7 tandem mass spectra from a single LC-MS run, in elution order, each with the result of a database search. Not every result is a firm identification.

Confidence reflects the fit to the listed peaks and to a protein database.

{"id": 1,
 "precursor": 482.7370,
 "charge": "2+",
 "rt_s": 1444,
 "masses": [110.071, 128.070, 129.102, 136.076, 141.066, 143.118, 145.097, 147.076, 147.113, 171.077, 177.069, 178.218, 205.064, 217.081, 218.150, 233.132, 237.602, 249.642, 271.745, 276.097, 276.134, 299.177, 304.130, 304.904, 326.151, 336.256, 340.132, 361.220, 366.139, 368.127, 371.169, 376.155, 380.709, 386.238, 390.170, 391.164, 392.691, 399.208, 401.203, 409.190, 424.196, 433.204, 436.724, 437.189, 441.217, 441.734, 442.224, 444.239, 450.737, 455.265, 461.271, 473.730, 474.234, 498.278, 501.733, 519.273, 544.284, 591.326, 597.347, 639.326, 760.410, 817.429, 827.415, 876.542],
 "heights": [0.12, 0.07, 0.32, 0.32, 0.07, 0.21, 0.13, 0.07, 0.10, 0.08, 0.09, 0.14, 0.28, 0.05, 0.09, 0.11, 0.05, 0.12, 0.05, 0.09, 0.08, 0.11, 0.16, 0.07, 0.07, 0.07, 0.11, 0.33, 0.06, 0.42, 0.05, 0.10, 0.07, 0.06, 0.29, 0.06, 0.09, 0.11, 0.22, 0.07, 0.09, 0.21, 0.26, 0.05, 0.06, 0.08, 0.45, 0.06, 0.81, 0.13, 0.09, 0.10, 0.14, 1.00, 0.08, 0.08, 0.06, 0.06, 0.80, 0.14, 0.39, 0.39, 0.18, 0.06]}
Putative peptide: M(ox)GYVHRSV [95%]
Peak assignments:
y(3) 361.220
y(4) 498.278
y(4)++ 249.642
y(5) 597.347
y(5)++ 299.177
y(6) 760.410
y(6)++ 380.709
y(7) 817.429
b(2) 205.064
b(3) 368.127
b(7)++ 424.196
b(2)-CH4SO 141.066
b(3)-CH4SO 304.130
a(2) 177.069
a(3) 340.132
prec-CH4SO++ 450.737
prec-H2O++ 473.730
imm H 110.071
imm Y 136.076

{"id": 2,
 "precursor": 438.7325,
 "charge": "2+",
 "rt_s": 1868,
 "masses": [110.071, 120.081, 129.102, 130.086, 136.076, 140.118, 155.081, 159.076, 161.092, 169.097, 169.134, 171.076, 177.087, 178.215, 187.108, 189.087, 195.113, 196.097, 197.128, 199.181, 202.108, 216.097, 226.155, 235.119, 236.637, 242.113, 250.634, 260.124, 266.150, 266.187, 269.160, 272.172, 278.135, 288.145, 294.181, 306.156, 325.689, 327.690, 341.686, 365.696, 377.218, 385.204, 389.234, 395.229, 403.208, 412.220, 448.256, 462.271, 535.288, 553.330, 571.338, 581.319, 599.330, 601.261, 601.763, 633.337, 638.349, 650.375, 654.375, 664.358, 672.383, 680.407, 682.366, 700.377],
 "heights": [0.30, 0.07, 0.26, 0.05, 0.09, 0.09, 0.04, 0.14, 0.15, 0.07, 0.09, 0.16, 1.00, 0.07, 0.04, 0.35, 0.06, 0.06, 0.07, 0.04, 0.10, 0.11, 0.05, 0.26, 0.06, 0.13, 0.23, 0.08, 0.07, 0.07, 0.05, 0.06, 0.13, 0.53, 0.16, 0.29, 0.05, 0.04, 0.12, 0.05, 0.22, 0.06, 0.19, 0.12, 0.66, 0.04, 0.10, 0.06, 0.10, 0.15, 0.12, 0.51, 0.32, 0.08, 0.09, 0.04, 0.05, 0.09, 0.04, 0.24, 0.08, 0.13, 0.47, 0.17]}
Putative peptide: HPAPPVTSA [95%]
Peak assignments:
y(2) 177.087
y(3) 278.135
b(2) 235.119
b(3) 306.156
b(4) 403.208
b(4)++ 202.108
b(5)++ 250.634
b(6) 599.330
b(7) 700.377
y(2)-H2O 159.076
y(3)-H2O 260.124
b(3)-H2O 288.145
b(6)-H2O 581.319
b(7)-H2O 682.366
b(7)-H2O++ 341.686
a(6) 571.338
a(7) 672.383
int TS-CO 161.092
int PA 169.097
int PV-CO 169.134
int TS-H2O 171.076
int TS 189.087
int PP 195.113
int PV 197.128
int PAP 266.150
int PPV 294.181
int PPVT 395.229
int PAPPV 462.271
imm H 110.071

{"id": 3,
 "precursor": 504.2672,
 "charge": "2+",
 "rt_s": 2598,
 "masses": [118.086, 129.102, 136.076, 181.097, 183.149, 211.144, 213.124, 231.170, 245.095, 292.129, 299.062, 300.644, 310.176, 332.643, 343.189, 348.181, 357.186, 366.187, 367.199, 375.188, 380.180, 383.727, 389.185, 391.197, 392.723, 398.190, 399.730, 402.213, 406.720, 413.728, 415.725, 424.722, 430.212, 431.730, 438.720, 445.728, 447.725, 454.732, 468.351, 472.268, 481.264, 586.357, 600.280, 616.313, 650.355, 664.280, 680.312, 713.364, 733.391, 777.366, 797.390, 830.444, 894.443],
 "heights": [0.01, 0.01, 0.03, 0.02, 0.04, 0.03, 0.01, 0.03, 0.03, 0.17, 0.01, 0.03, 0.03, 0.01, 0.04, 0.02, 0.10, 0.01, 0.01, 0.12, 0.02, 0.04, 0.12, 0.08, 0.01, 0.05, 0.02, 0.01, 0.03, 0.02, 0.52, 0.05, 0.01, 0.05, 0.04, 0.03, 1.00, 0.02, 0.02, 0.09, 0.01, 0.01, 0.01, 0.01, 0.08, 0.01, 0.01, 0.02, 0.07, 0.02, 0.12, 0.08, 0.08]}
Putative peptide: MLANISM(ox)LV [55%]
Peak assignments:
y(1) 118.086
y(2) 231.170
b(4) 430.212
b(7) 777.366
b(7)-CH4SO 713.364
prec-CH4SO++ 472.268

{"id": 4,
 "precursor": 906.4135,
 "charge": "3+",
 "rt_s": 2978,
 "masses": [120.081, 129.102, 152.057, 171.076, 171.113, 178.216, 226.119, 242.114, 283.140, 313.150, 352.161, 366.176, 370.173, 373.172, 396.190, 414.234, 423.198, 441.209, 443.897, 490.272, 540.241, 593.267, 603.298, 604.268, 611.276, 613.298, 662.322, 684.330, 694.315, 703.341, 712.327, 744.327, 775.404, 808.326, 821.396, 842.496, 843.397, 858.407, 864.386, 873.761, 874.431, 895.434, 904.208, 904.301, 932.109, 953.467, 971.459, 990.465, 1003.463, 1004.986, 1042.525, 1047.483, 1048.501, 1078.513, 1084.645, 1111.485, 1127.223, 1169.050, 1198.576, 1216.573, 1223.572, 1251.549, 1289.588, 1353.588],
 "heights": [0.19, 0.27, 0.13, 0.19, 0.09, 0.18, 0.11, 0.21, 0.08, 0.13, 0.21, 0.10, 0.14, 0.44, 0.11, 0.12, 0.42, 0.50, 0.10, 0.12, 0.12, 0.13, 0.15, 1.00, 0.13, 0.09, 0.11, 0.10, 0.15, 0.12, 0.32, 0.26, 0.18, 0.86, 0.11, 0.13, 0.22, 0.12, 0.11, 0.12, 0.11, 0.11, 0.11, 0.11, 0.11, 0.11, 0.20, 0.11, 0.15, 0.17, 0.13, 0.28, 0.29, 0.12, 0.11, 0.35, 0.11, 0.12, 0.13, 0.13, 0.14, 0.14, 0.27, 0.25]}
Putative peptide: none found

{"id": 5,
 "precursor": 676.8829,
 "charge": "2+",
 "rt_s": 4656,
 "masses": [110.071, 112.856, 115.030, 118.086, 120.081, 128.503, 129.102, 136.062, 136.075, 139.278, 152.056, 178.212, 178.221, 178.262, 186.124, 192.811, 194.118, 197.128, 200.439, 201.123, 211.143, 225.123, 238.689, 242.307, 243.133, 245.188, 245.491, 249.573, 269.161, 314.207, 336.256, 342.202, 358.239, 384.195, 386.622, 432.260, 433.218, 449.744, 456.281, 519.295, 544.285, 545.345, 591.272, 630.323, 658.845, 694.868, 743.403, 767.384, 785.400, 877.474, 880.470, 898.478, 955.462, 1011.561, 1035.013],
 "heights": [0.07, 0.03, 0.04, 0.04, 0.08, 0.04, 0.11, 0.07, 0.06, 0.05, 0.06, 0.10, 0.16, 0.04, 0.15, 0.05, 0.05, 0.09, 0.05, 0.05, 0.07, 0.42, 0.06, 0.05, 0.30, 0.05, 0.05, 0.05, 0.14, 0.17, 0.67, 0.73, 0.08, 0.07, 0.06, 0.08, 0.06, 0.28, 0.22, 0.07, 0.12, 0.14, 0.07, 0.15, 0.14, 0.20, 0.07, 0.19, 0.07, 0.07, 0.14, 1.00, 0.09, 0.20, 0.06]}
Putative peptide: (ac)-SLVIPEKFQHI [95%]
Peak assignments:
y(2) 269.161
y(4) 544.285
y(7) 898.478
y(7)++ 449.744
y(8) 1011.561
b(2) 243.133
b(3) 342.202
y(7)-H2O 880.470
b(2)-H2O 225.123
a(3) 314.207
int IP 211.143
int PEKFQ 630.323
int PEKFQH 767.384
imm H 110.071
imm F 120.081

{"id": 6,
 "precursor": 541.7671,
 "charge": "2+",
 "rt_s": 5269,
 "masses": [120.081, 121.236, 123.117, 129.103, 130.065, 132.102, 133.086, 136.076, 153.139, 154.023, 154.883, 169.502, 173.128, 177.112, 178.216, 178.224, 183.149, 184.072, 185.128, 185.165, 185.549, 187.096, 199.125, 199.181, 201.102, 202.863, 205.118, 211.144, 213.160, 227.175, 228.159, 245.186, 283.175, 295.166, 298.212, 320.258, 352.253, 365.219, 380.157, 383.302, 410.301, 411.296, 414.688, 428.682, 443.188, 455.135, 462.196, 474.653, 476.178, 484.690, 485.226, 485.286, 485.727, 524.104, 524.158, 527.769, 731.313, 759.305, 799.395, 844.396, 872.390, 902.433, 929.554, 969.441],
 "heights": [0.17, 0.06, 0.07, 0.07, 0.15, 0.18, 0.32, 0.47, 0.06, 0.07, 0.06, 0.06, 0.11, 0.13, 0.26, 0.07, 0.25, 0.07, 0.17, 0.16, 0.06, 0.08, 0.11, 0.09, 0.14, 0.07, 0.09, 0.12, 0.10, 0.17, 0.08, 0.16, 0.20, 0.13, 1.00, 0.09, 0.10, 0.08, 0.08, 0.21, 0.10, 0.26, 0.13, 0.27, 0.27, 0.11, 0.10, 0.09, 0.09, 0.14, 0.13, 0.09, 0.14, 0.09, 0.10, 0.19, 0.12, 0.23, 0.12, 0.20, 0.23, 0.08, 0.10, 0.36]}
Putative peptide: none found

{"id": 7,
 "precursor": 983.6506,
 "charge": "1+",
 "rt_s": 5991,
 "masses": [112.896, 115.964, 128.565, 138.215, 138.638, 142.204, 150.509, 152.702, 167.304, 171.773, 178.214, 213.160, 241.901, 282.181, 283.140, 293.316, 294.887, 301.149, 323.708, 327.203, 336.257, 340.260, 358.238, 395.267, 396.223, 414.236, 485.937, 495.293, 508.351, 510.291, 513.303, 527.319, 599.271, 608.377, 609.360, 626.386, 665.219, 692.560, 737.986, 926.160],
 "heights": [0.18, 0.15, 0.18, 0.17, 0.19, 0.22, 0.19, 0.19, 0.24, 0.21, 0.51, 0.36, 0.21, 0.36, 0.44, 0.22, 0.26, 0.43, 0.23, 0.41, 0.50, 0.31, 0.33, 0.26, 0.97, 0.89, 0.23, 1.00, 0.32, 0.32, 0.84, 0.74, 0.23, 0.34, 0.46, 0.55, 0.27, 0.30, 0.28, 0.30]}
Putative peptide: IVNSVILIL [90%]
Peak assignments:
b(2) 213.160
b(3) 327.203
b(4) 414.236
b(5) 513.303
b(6) 626.386
y(3)-H2O 340.260
b(4)-H2O 396.223
b(5)-H2O 495.293
b(6)-H2O 608.377
b(6)-NH3 609.360
int VNS-H2O 283.140
int VNS 301.149

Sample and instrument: The sample material stems from Homo sapiens. Sample details: extract: HLA-I bound peptides (immunoprecipitation). No protease was added before measurement. Mass spectrometer: Orbitrap Fusion Lumos. Fragmentation method: HCD.